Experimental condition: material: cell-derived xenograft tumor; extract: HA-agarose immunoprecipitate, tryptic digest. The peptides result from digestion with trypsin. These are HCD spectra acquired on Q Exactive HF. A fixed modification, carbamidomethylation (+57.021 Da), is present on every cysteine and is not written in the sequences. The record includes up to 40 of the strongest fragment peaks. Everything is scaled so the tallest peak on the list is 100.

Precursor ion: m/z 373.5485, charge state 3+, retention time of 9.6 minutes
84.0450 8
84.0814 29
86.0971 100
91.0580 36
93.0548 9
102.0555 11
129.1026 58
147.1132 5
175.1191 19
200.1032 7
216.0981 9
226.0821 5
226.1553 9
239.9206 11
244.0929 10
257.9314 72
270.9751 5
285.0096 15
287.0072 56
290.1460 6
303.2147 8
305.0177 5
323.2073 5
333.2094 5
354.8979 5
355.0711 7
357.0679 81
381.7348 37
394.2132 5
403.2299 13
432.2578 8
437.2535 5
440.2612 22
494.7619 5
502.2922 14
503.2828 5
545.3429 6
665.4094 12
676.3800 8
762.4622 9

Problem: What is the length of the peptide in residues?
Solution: Its length is 10 residues.

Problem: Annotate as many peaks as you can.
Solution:
y1 +R: 175.1191
y4 +PAP: 440.2612
y6 +PK: 665.4094
y6(2+): 333.2094
y7 +P: 762.4622
y7(2+): 381.7348
y9(2+) +NE: 503.2828
y8-H2O(2+): 437.2535
y9-NH3(2+): 494.7619
PPK internal: 323.2073
E-H2O immonium: 84.0450
K-NH3 immonium: 84.0814
L/I immonium: 86.0971
E immonium: 102.0555

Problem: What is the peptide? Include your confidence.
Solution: INEPPKPAPR, 99%

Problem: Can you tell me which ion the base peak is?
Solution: m/z 86.0971 corresponds to L/I immonium, i.e. the immonium ion of leucine or isoleucine.